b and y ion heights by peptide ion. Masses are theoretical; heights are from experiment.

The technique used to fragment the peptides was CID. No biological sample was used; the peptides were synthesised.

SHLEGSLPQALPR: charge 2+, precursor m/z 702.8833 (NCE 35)
225.098 179 b2
272.172 127 y2
306.143 4 b6^2
338.182 274 b3
341.206 12 y6^2
385.256 70 y3
411.211 15 b8^2
441.264 23 y8^2
456.293 65 y4
467.225 238 b4
475.241 11 b9^2
524.246 70 b5
534.296 9 y10^2
567.301 12 b11^2
584.352 31 y5
590.838 24 y11^2
611.278 140 b6
659.367 143 y12^2
681.404 999 y6
724.362 358 b7
794.488 168 y7
821.415 23 b8
881.520 154 y8
938.542 615 y9
949.474 42 b9
1020.511 94 b10
1067.584 599 y10
1133.595 265 b11
1180.668 608 y11
1230.648 18 b12

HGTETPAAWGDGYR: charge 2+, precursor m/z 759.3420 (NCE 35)
296.135 43 b3
338.182 5 y2
383.180 1 b8^2
395.204 383 y3
412.688 2 y7^2
425.178 84 b4
448.206 1 y8^2
476.220 2 b9^2
496.733 25 y9^2
510.231 21 y4
526.226 171 b5
547.257 11 y10^2
562.244 3 b11^2
567.252 140 y5
590.755 1 b12^2
623.278 6 b6
672.286 3 b13^2
690.813 37 y13^2
694.315 57 b7
753.331 110 y6
765.353 25 b8
824.369 108 y7
895.406 55 y8
951.432 98 b9
992.458 999 y9
1008.453 16 b10
1093.506 305 y10
1123.480 354 b11
1180.502 8 b12
1222.549 169 y11
1323.596 326 y12
1343.565 25 b13
1380.618 267 y13

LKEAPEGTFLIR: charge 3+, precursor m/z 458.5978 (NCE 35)
175.119 75 y1
186.118 2 b3^2
201.147 53 y3^2
242.186 274 b2
270.163 68 b5^2
274.681 296 y4^2
288.203 431 y2
325.205 207 y5^2
334.684 281 b6^2
353.716 159 y6^2
363.195 91 b7^2
371.229 66 b3
401.287 789 y3
413.719 595 b8^2
418.237 53 y7^2
442.266 226 b4
466.764 272 y8^2
487.253 369 b9^2
502.282 28 y9^2
539.319 45 b5
543.795 152 b10^2
548.355 999 y4
566.803 112 y10^2
600.337 96 b11^2
630.851 29 y11^2
649.403 66 y5
668.361 248 b6
706.425 170 y6
725.383 88 b7
826.430 135 b8
835.467 12 y7
932.520 2 y8
973.499 19 b9
1086.583 2 b10

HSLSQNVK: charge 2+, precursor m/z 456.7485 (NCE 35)
147.113 124 y1
213.111 55 b4^2
225.098 618 b2
246.181 83 y2
277.140 36 b5^2
288.161 79 y5^2
334.162 117 b6^2
338.182 85 b3
360.224 104 y3
383.696 154 b7^2
388.219 70 y7^2
425.214 410 b4
488.283 91 y4
553.273 174 b5
575.315 341 y5
667.316 320 b6
688.399 953 y6
766.384 312 b7
775.431 999 y7

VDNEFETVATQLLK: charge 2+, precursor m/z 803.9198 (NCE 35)
260.197 35 y2
329.146 22 b3
373.281 100 y3
437.274 1 y8^2
458.188 106 b4
501.340 149 y4
575.329 8 y10^2
602.387 440 y5
605.257 138 b5
639.851 7 y11^2
673.424 999 y6
696.872 45 y12^2
734.299 143 b6
754.386 40 y13^2
772.493 327 y7
835.347 74 b7
873.540 567 y8
934.415 210 b8
1002.583 546 y9
1005.452 139 b9
1106.500 50 b10
1149.651 427 y10
1234.559 49 b11
1278.694 53 y11
1347.643 79 b12
1392.737 19 y12
1460.727 114 b13
1507.764 4 y13